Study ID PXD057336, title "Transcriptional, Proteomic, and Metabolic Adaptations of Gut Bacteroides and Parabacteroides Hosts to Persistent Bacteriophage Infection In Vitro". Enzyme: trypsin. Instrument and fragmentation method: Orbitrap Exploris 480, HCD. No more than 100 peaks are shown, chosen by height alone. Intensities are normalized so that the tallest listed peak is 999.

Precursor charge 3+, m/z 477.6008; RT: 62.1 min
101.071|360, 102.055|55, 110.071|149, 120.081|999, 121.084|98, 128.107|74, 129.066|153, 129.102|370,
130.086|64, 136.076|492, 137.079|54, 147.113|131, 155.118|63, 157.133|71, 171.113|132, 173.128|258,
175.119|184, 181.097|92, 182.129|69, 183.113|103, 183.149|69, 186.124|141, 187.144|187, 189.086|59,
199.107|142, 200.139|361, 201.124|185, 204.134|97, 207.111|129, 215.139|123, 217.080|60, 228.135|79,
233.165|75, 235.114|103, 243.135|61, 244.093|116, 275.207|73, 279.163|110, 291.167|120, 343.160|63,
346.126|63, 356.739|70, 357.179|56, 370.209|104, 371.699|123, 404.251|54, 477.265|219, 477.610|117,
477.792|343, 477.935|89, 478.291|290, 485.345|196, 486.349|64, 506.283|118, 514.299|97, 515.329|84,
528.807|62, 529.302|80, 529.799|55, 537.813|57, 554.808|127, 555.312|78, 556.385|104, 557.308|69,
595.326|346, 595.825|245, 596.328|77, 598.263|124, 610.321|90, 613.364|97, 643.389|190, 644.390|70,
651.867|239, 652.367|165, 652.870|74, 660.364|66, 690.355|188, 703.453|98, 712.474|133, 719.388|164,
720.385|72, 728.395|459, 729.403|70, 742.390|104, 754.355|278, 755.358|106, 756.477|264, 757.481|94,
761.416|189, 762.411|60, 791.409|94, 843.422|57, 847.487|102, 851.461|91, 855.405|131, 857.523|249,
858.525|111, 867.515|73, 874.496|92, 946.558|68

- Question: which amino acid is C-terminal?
  Lysine [K].

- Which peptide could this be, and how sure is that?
  GAIDQVKSDILSGK [high]

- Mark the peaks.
  101.071 a2, 129.066 b2, 129.102 y1-H2O, 130.086 y1-NH3, 147.113 y1, 186.124 y2-H2O, 204.134 y2, 291.167 y3, 357.179 b4, 404.251 y4, 528.807 y10-H2O++, 529.302 y10-NH3++, 529.799 y10-NH3++ M+1, 537.813 y10++, 595.326 y11++, 595.825 y11++ M+1, 596.328 y11++ M+2, 651.867 y12++, 652.367 y12++ M+1, 652.870 y12++ M+2, 719.388 y7, 720.385 y7 M+1, 847.487 y8, 946.558 y9
Further peaks fit a co-eluting peptide: PTIQQLVR (2+, m/z 477.79): 175.119 y1, 199.107 b2, 515.329 y4, 643.389 y5, 756.477 y6, 857.523 y7